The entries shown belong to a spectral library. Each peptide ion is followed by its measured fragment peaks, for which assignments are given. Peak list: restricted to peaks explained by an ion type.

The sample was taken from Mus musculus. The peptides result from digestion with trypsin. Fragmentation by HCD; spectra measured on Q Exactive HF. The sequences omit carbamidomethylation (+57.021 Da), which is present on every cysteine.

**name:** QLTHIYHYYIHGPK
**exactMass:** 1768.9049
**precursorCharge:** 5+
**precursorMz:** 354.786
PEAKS
{129.102, 646} y_1-H2O
{130.086, 361} y_1-NH3
{136.075, 1000} immonium Y
{147.112, 550} y_1
{244.165, 154} y_2
{301.186, 288} y_3
{352.197, 93} LTH internal
{438.243, 124} y_4
{463.229, 92} b_4-NH3
{551.338, 88} y_5
{714.385, 92} y_6
{877.449, 94} y_7
How sure: secure

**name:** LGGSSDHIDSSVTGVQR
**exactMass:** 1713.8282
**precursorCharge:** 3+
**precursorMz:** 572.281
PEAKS
{171.112, 287} b_2
{175.119, 799} y_1
{303.176, 245} y_2
{402.245, 202} y_3
{459.266, 437} y_4
{560.314, 702} y_5
{599.810, 211} y_11++
{654.281, 214} b_7
{792.370, 200} y_16-H2O++
{801.377, 495} y_16++
{833.447, 364} y_8
{948.473, 1000} y_9
{1061.555, 420} y_10
How sure: secure

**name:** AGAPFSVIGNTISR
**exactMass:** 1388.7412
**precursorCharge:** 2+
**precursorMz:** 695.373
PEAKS
{120.080, 365} immonium F
{129.065, 206} b_2
{169.097, 181} AP internal
{171.112, 110} IG internal
{175.118, 388} y_1
{201.122, 174} IS internal
{217.133, 865} PF-CO internal
{226.118, 89} GAP internal
{245.128, 395} PF internal
{262.150, 87} y_2
{297.154, 84} b_4
{314.149, 186} PFS-H2O internal
{316.164, 85} APF internal
{332.160, 327} PFS internal
{431.229, 82} PFSV internal
{595.832, 85} y_11++
{647.342, 848} y_6
{760.428, 863} y_7
{859.495, 422} y_8
{946.525, 1000} y_9
{1093.599, 344} y_10
{1190.644, 220} y_11
How sure: secure

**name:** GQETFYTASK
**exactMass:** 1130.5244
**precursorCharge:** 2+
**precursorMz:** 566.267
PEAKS
{129.102, 1000} y_1-H2O
{130.086, 365} y_1-NH3
{147.112, 790} y_1
{169.060, 255} b_2-NH3
{186.087, 279} b_2
{234.144, 143} y_2
{305.181, 132} y_3
{406.229, 154} y_4
{569.290, 172} y_5
{716.361, 106} y_6
{817.403, 126} y_7
{946.447, 127} y_8
How sure: secure

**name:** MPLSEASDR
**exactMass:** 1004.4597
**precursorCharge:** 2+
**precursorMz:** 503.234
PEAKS
{158.092, 179} y_1-NH3
{175.118, 1000} y_1
{290.145, 313} y_2
{377.177, 181} y_3
{448.214, 149} y_4
{664.287, 652} y_6
{777.371, 440} y_7
{874.423, 260} y_8
How sure: secure